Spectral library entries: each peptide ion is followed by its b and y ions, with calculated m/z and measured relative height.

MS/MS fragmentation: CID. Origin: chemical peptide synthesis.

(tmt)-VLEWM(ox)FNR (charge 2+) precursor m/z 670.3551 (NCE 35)
329.239|33 b1
571.365|100 b3
769.345|67 y5
1011.472|67 y7

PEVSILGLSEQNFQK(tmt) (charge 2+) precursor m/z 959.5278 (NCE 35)
326.171|15 b3
376.276|35 y1
413.203|6 b4
504.334|14 y2
526.287|8 b5
555.293|8 y7++
639.371|14 b6
640.346|3 y9++
651.403|17 y3
696.393|5 b7
753.430|3 y11++
765.446|27 y4
796.946|3 y12++
809.477|14 b8
846.480|8 y13++
893.504|33 y5
896.509|8 b9
911.001|5 y14++
1022.547|33 y6
1025.551|6 b10
1109.579|100 y7
1153.610|6 b11
1222.663|23 y8
1267.653|6 b12
1279.684|85 y9
1392.768|41 y10
1414.721|6 b13
1505.853|5 y11
1542.780|14 b14
1592.885|6 y12

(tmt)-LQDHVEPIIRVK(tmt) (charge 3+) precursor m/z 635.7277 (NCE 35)
316.226|1 y3++
343.254|4 b1
362.203|7 b4++
376.276|8 y1
411.737|3 b5++
429.310|1 y5++
471.313|4 b2
475.344|6 y2
476.258|9 b6++
477.837|100 y6++
524.785|4 b7++
542.358|5 y7++
581.327|4 b8++
586.340|45 b3
591.892|5 y8++
660.422|83 y9++
715.919|10 b10++
717.935|6 y10++
723.399|5 b4
744.529|1 y4
765.454|5 b11++
781.964|11 y11++
822.467|5 b5
857.613|1 y5
951.510|25 b6
954.666|9 y6
1083.709|5 y7
1182.777|1 y8

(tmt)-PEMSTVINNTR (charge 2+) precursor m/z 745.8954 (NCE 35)
276.167|5 y2
390.210|16 y3
452.746|5 y8++
456.266|97 b2
504.252|19 y4
582.788|5 y10++
587.306|43 b3
617.337|30 y5
674.338|32 b4
716.405|32 y6
775.386|43 b5
817.453|30 y7
874.454|100 b6
904.485|73 y8
987.538|89 b7
1035.525|100 y9
1101.581|41 b8
1164.568|19 y10
1215.624|22 b9
1316.672|38 b10